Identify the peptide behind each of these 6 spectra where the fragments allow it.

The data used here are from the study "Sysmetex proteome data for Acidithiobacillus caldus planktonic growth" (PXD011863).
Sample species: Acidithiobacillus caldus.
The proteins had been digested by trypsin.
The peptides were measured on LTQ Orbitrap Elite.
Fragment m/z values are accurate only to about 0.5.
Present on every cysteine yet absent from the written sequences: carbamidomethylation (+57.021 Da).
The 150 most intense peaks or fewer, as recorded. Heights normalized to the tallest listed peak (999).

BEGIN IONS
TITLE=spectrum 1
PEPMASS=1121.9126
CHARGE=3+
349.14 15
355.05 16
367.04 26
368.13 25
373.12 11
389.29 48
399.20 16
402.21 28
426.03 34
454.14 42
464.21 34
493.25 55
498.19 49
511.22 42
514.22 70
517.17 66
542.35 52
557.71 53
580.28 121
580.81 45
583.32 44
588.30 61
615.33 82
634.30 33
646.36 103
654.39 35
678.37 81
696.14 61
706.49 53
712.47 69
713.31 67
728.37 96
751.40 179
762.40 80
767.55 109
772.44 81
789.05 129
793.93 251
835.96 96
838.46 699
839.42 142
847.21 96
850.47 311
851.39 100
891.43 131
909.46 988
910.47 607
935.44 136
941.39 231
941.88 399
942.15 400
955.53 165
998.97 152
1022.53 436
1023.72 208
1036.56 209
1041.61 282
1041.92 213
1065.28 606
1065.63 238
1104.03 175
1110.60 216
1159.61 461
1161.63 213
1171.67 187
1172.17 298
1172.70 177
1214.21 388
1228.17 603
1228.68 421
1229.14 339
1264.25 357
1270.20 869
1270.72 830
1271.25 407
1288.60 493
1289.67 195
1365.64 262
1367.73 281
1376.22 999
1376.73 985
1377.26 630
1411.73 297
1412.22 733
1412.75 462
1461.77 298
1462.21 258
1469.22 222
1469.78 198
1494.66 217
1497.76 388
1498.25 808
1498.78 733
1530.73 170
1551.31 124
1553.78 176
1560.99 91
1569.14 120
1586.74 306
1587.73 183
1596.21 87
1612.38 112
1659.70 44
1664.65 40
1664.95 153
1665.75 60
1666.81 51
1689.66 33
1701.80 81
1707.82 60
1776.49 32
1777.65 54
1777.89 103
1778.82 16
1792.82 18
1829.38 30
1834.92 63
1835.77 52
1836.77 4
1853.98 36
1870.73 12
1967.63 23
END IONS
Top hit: GLAQGDAPDLATRVEGLLGQIEHLASYGENLR
ID confidence: 99%
Modifications: none
Stretches of unproven order: G1-L2, P8-D9, L10-T12, R13-V14, G16-L17, Q20-I21, G28-E29, N30-R32
Interpreted peaks:
402.21,y3
542.35,b6
580.28,y10^2+
588.30,y5
751.40,y6
767.55,b16-H2O^2+
793.93,y14^2+
838.46,y7
839.42,y7 isotope
847.21,y23^3+
850.47,y15^2+
891.43,y8-H2O
909.46,y8
910.47,y8 isotope
935.44,y17^2+
941.88,y26^3+
998.97,y28^3+
1022.53,y9
1023.72,y9 isotope
1041.92,y29^3+
1065.28,y30^3+
1110.60,b12
1159.61,y10
1171.67,b23^2+
1228.17,b24^2+
1270.20,y23^2+
1288.60,y11
1289.67,y11 isotope
1365.64,b14
1376.22,y25^2+
1412.22,y26^2+
1469.22,y27^2+
1494.66,b15
1498.25,y28^2+
1586.74,y14
1587.73,y14 isotope
1664.95,b17
1777.89,b18
1778.82,b18 isotope
1834.92,b19
1835.77,b19 isotope

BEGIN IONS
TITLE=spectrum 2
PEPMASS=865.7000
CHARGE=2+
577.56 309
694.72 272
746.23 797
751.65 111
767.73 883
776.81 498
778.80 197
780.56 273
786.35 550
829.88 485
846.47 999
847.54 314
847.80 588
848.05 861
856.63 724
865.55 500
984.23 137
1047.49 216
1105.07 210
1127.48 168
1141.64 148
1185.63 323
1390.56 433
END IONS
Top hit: unassigned

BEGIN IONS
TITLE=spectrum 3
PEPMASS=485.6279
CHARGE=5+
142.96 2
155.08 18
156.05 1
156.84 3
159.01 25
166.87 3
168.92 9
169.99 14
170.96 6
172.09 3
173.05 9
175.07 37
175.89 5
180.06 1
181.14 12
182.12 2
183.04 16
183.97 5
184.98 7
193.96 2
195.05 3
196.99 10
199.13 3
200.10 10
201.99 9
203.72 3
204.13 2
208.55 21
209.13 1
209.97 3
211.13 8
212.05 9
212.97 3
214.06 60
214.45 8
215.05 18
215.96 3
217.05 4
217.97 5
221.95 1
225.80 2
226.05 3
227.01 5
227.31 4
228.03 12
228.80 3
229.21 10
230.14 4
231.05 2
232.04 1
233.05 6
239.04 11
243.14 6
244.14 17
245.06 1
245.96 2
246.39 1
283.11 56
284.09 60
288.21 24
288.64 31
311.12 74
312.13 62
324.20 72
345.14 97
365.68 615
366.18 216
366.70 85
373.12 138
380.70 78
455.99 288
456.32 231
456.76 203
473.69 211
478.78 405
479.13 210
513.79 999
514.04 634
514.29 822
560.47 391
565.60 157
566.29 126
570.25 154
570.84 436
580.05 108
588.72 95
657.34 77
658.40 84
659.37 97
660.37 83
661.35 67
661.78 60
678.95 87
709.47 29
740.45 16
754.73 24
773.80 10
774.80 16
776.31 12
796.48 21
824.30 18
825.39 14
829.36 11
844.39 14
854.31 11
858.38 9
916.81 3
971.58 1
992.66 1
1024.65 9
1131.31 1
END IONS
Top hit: not identified

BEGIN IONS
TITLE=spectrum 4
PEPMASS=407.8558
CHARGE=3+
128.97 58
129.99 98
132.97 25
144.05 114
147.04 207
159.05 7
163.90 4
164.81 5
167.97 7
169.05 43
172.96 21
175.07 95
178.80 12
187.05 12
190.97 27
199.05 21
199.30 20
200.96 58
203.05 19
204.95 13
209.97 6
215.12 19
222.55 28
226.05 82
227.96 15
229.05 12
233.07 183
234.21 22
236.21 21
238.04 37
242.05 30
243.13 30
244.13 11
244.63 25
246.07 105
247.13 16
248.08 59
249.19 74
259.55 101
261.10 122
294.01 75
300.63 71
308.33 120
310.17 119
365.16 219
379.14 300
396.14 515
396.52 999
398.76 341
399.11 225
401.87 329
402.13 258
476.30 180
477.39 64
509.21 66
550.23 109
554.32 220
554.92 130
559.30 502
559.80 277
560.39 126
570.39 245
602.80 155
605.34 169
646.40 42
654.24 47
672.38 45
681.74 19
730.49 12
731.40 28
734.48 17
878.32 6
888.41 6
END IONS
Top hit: no confident match

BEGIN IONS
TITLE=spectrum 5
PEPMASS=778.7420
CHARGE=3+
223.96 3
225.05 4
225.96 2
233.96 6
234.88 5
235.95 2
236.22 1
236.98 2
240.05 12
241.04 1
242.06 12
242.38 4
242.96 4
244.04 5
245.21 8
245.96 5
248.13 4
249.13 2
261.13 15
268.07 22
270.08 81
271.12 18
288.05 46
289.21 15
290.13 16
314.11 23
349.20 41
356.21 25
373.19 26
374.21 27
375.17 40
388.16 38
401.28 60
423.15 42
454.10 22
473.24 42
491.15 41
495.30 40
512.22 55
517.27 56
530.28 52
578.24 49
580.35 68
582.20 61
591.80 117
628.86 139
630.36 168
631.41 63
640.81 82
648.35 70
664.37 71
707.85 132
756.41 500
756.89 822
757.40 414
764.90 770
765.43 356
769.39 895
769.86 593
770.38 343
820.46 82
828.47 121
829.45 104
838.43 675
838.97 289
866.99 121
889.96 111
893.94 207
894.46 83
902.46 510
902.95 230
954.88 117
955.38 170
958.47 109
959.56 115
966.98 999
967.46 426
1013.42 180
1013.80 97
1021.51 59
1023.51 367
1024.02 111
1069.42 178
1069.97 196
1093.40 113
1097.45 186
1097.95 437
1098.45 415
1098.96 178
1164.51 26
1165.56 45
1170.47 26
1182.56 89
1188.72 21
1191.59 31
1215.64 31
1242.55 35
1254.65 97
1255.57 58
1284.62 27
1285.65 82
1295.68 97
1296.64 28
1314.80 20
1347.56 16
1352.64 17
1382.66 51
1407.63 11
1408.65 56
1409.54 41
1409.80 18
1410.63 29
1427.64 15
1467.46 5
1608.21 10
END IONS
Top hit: no reliable match

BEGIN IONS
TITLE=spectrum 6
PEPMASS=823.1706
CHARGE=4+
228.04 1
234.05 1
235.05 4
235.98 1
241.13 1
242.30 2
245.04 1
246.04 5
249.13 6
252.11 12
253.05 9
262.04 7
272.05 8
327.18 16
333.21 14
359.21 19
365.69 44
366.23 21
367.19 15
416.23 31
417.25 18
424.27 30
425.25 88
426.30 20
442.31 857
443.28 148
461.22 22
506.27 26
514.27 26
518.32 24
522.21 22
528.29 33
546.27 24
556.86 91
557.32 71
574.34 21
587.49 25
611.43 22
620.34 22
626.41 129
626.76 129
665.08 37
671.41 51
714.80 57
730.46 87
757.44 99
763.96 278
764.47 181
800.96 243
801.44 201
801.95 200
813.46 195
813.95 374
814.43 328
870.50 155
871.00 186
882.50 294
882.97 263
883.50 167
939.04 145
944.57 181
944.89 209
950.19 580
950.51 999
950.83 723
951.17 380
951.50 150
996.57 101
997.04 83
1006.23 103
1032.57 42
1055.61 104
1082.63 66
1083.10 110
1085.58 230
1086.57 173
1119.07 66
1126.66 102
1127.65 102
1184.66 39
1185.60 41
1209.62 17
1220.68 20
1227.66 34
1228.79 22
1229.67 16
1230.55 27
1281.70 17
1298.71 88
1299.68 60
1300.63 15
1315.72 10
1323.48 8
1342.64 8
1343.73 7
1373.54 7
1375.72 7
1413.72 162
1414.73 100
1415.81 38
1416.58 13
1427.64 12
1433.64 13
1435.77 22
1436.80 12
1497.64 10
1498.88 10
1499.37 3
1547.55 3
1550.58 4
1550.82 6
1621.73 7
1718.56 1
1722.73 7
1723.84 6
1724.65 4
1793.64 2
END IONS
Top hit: SLWRVDANIATADHNVPTTDRAAGISDPVAR
ID confidence: 99%
Modifications: none
Stretches of unproven order: S1-I9, T11-A12, P17-D20, R21-A23, G24-S26, P28-R31
Interpreted peaks:
424.27,y4-H2O
425.25,y4-NH3
426.30,y4-NH3 isotope
442.31,y4
443.28,y4 isotope
528.29,b9^2+
556.86,y11^2+
557.32,y5
626.76,y18^3+
757.44,y7 or b6
763.96,y15^2+
813.46,y16^2+
814.43,y8
870.50,y17^2+
882.50,b16^2+
939.04,y18^2+
950.51,b27^3+
996.57,y19^2+
1055.61,b9
1082.63,y21^2+
1126.66,b10
1298.71,b12
1299.68,b12 isotope
1413.72,b13
1414.73,b13 isotope